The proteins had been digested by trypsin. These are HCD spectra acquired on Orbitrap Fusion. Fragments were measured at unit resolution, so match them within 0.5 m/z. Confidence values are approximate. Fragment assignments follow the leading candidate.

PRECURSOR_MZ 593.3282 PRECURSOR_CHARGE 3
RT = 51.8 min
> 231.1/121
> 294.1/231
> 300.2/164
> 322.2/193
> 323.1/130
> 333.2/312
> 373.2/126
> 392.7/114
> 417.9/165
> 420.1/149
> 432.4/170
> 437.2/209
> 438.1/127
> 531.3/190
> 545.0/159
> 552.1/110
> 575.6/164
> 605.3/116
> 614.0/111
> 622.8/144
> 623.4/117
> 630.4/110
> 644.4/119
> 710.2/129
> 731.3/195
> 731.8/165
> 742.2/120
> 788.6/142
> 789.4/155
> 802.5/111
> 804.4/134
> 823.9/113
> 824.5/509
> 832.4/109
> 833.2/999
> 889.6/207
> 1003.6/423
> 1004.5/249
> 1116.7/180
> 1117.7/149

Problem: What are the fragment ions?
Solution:
ion	m/z
y3 +GEK	333.2
y4 +V	432.4
y6 +VV	630.4
y8 +GT	788.6
y10 +NT	1003.6
y11 +I	1116.7
y12^2 +K	622.8
y14^2 +TD	731.3
y15^2 +F	804.4
y16^2 +G	833.2
y12-18^2	614.0
b3-18	300.2
b6-18	644.4
y9 or b8	889.6
y10 isotope	1004.5
y11 isotope	1117.7

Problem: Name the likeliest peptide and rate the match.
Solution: IGFTDKINTGTVVVGEK
Confidence: confident, 99%